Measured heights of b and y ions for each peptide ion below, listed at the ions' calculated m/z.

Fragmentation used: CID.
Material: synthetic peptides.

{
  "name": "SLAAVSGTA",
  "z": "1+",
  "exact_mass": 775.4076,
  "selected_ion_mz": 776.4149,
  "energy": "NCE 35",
  "peaks": [[687.37, 100, "b8"], [586.32, 25, "b7"], [576.30, 10, "y7"], [529.30, 20, "b6"], [505.26, 9, "y6"], [442.27, 43, "b5"], [434.22, 11, "y5"], [343.20, 11, "b4"], [335.16, 1, "y4"], [272.16, 5, "b3"]]
}

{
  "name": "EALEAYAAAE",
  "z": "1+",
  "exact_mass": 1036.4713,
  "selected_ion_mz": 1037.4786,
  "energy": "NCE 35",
  "peaks": [[890.43, 100, "b9"], [837.40, 2, "y8"], [819.39, 69, "b8"], [748.35, 25, "b7"], [724.31, 1, "y7"], [677.31, 10, "b6"], [595.27, 2, "y6"], [524.24, 3, "y5"], [514.25, 2, "b5"], [314.17, 1, "b3"]]
}

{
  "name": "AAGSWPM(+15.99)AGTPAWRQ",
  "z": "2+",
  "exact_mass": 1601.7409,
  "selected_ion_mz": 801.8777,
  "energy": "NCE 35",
  "peaks": [[1316.62, 3, "y11"], [1300.58, 4, "b13"], [1130.54, 100, "y10"], [1114.50, 6, "b12"], [1033.49, 3, "y9"], [946.41, 18, "b10"], [886.45, 10, "y8"], [845.36, 3, "b9"], [815.42, 16, "y7"], [788.34, 5, "b8"], [766.36, 2, "y14++"], [758.39, 7, "y6"], [730.84, 11, "y13++"], [728.84, 21, "b14++"], [717.30, 3, "b7"], [702.33, 3, "y12++"], [658.81, 32, "y11++"], [657.35, 64, "y5"], [565.77, 36, "y10++"], [560.29, 2, "y4"], [489.26, 9, "y3"], [473.21, 11, "b5"], [303.18, 5, "y2"]]
}

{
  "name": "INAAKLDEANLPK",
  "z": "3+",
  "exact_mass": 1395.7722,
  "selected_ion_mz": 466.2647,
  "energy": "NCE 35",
  "peaks": [[899.48, 2, "y8"], [786.40, 2, "y7"], [671.37, 5, "y6"], [642.35, 74, "y12++"], [625.84, 6, "b12++"], [611.39, 1, "b6"], [585.33, 100, "y11++"], [577.31, 5, "b11++"], [549.81, 21, "y10++"], [542.33, 8, "y5"], [520.77, 2, "b10++"], [514.29, 13, "y9++"], [471.29, 4, "y4"], [450.25, 3, "y8++"], [428.23, 3, "b8++"], [393.70, 3, "y7++"], [363.71, 2, "b7++"], [357.25, 3, "y3"], [299.17, 4, "b3"], [244.17, 6, "y2"], [228.13, 20, "b2"]]
}

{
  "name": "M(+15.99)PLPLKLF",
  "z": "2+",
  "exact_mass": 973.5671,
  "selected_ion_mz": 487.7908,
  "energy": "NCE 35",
  "peaks": [[827.54, 4, "y7"], [809.50, 8, "b7"], [730.49, 18, "y6"], [696.41, 12, "b6"], [617.40, 100, "y5"], [568.32, 4, "b5"], [520.35, 2, "y4"], [414.27, 4, "y7++"], [407.27, 5, "y3"], [405.25, 12, "b7++"], [365.75, 9, "y6++"], [358.18, 55, "b3"], [309.20, 4, "y5++"], [279.17, 11, "y2"], [245.10, 26, "b2"], [166.09, 6, "y1"]]
}

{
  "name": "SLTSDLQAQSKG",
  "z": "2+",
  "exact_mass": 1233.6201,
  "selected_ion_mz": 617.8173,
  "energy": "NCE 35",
  "peaks": [[1034.51, 76, "y10"], [1031.50, 42, "b10"], [944.47, 69, "b9"], [933.46, 58, "y9"], [846.43, 47, "y8"], [816.41, 47, "b8"], [745.37, 84, "b7"], [731.40, 60, "y7"], [580.30, 87, "b11++"], [574.30, 64, "y11++"], [517.76, 100, "y10++"], [504.23, 44, "b5"], [490.26, 73, "y5"], [467.24, 15, "y9++"], [423.72, 7, "y8++"], [419.22, 33, "y4"], [389.20, 24, "b4"], [366.21, 4, "y7++"], [302.17, 22, "b3"], [291.17, 38, "y3"], [204.13, 9, "y2"], [201.12, 16, "b2"]]
}